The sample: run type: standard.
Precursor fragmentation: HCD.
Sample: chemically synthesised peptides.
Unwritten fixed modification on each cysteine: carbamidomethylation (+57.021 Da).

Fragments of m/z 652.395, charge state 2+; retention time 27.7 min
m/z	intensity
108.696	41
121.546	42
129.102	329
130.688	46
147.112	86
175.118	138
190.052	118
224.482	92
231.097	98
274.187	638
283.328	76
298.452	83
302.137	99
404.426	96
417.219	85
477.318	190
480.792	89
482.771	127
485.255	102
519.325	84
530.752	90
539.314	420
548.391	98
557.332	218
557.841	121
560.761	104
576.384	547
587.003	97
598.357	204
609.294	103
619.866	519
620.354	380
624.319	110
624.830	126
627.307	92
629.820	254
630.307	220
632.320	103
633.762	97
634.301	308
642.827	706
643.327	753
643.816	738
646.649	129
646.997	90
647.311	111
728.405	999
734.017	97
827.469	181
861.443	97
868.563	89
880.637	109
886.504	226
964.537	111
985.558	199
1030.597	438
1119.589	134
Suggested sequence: IIIHVPGGKDVR
Reliability: 99%
Competing matches: n/a
Mods: none; Formula: C59H102N18O15; Theoretical neutral mass: 1302.7772 Da; Explained intensity: 32%; Stretches of unproven order: P6-D10
Fragment ions: y1 +R (175.118); y2 +V (274.187); y7 (728.405); y8 +V (827.469); y9 +H (964.537); y9^2 (482.771); y10^2 +I (539.314); b4 (477.318); b5 +V (576.384); b10 (1030.597); a5 (548.391)